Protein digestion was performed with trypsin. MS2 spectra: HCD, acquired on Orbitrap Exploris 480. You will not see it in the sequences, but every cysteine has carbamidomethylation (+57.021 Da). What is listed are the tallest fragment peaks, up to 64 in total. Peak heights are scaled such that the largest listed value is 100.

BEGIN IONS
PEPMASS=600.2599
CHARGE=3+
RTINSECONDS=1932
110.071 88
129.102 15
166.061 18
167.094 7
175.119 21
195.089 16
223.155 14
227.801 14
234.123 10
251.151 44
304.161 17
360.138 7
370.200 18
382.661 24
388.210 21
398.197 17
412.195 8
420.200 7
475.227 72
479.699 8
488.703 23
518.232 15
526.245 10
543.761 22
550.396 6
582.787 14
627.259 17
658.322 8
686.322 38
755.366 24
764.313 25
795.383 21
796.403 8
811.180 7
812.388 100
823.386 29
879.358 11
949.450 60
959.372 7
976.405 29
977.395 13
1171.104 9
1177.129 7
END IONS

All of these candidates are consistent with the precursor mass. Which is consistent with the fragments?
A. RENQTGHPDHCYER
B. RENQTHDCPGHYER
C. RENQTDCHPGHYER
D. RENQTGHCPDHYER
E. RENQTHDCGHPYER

A. The b and y ions that match come to 12 for A, 2 for B, 2 for C, 7 for D and 2 for E.

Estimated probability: 0.99
Peak identities:
110.071,imm(H)
175.119,y1
304.161,y2
382.661,y5++
412.195,b7++
479.699,y7-H2O++
488.703,y7++
518.232,b9++
627.259,y4
686.322,b6
764.313,y5
795.383,a7
823.386,b7
879.358,y6
959.372,y7-NH3
976.405,y7